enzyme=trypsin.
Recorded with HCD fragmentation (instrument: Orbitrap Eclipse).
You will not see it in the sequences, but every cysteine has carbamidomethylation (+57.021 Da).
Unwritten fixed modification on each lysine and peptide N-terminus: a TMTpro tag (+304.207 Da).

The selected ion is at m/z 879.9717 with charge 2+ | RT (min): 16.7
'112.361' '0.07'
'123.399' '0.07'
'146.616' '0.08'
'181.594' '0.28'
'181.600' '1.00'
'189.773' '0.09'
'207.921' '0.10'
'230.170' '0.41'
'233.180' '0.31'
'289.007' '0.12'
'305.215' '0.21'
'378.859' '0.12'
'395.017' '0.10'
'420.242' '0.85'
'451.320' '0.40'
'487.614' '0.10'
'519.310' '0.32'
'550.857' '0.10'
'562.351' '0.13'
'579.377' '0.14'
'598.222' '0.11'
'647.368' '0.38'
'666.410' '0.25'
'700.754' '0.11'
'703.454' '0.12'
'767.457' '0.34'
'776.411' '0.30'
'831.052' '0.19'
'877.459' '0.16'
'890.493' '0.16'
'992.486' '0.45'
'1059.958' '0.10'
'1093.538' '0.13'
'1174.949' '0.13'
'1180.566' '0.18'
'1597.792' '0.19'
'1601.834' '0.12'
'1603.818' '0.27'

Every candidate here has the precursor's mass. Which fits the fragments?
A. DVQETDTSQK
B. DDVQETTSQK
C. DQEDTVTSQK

A fits best. The matched b and y ions number 12 for A, 8 for B and 8 for C.

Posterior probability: 0.99
Assigned peaks:
mz,ion
305.215,intact tag
420.242,b1
451.320,y1
519.310,b2
562.351,y2-NH3
579.377,y2
647.368,b3
666.410,y3
767.457,y4
776.411,b4
877.459,b5
992.486,b6
1093.538,b7
1180.566,b8